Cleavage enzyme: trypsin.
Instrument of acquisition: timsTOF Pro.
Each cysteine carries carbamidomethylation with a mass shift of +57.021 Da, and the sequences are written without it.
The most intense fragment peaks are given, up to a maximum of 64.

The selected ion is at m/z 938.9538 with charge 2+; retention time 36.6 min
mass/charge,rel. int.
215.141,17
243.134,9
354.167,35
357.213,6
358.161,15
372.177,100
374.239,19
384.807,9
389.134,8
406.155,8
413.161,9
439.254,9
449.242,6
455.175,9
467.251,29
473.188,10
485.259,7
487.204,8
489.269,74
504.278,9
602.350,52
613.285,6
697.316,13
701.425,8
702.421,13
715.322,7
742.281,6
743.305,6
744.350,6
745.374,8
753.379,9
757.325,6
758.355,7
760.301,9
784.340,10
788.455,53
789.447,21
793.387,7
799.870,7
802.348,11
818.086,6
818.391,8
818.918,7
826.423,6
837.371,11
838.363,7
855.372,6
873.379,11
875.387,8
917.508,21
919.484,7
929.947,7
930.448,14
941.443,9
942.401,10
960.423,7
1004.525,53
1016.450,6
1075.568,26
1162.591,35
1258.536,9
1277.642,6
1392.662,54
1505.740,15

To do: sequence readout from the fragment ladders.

The precursor m/z of 938.9538 at charge 2+ translates to a neutral mass of 1875.893 Da.

y series from the C-terminal end, starting value H2O + H+ (19.018):
y? 374.239: +355.221 = a stretch of undetermined residues
y? 489.269: +115.030 = D
y? 602.350: +113.081 = L/I
y? 701.425: +99.075 = V
y? 788.455: +87.030 = S
y? 917.508: +129.053 = E
y? 1004.525: +87.017 = S
y? 1075.568: +71.043 = A
y? 1162.591: +87.023 = S
y? 1392.662: +230.071 = a gap that may be D + D, or E + T (this step gives no order)
y? 1505.740: +113.078 = L/I
The gap from the last y ion to the whole peptide (MH+) is 371.16, which corresponds to a stretch of undetermined residues

b series, N-terminal end first, starting from the mass of a proton (1.007):
b2 243.134: +242.127 = a gap that may be E + L/I, or K + N (this step gives no order)
b3 372.177: +129.043 = E
b4 485.259: +113.082 = L/I
b6 715.322: +230.063 = possibly D + D
b7 802.348: +87.026 = S
b8 873.379: +71.031 = A
b9 960.423: +87.044 = S

Reading, N- to C-terminus: [242.127]EL[230.063]SASESVLD[355.221] (unresolved stretches are given as masses). I and L are not distinguished.

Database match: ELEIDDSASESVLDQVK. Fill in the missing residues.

242.127: EL, 242.127 by calculation
230.063: DD, 230.054 by calculation
355.221: QVK, 355.222 by calculation
Whole peptide: calculated 1875.895 Da, measured 1875.893.

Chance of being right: 99%
Ion assignments:
374.239	y(3)
489.269	y(4)
602.350	y(5)
701.425	y(6)
788.455	y(7)
917.508	y(8)
1004.525	y(9)
1075.568	y(10)
1162.591	y(11)
1277.642	y(12)
1392.662	y(13)
1505.740	y(14)
753.379	y(14)++
243.134	b(2)
372.177	b(3)
485.259	b(4)
715.322	b(6)
802.348	b(7)
873.379	b(8)
960.423	b(9)
357.213	y(3)-NH3
354.167	b(3)-H2O
467.251	b(4)-H2O
697.316	b(6)-H2O
784.340	b(7)-H2O
855.372	b(8)-H2O
942.401	b(9)-H2O
215.141	a(2)
929.947	p-H2O++
930.448	p-NH3++
358.161	internal EID
389.134	internal DDSA
473.188	internal EIDD